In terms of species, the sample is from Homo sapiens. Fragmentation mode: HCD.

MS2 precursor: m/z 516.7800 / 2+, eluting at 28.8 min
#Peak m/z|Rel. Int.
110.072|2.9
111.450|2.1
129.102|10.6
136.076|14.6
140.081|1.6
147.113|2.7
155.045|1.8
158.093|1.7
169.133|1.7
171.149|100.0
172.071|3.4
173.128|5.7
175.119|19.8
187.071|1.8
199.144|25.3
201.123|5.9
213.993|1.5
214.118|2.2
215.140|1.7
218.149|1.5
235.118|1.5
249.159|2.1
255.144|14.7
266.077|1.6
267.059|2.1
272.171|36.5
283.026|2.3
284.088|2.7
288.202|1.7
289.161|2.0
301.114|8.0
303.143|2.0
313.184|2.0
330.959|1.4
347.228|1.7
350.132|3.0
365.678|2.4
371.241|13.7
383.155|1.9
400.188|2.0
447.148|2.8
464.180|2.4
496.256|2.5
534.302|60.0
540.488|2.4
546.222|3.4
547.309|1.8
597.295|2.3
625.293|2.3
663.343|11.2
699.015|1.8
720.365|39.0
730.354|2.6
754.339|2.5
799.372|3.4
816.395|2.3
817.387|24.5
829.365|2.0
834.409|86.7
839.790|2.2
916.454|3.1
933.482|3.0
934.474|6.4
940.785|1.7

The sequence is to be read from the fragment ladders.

The precursor at m/z 516.7800 with charge 2+ has a neutral mass of 1031.545 Da.

y series read C-terminus first; origin at water plus a proton (19.018):
y1 175.119: +156.101 = R
y2 272.171: +97.052 = P
y3 371.241: +99.070 = V
y4 534.302: +163.061 = Y
y5 663.343: +129.041 = E
y6 720.365: +57.022 = G
y7 834.409: +114.044 = N
y8 933.482: +99.073 = V
Remaining mass between the last y ion and MH+: 99.07 = V

For the b series, read from the N-terminus and start from a proton (1.007):
b2 199.144: +198.137 = a gap consistent with V + V
b3 313.184: +114.040 = N

With a calculated mass of 1031.540 Da, VVNGEYVPR is the matched peptide.

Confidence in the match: 90%
Peak assignments: [(136.076, "Imm-Y"), (158.093, "y1-NH3+"), (171.149, "a2+"), (172.071, "int. NG"), (175.119, "y1+"), (187.071, "int. GE"), (199.144, "b2+"), (214.118, "int. VN"), (255.144, "y2-NH3+"), (272.171, "y2+"), (301.114, "int. NGE"), (313.184, "b3+"), (350.132, "int. GEY"), (371.241, "y3+"), (464.180, "int. NGEY"), (534.302, "y4+"), (663.343, "y5+"), (720.365, "y6+"), (816.395, "y7-H2O+"), (817.387, "y7-NH3+"), (834.409, "y7+"), (916.454, "y8-NH3+"), (933.482, "y8+")]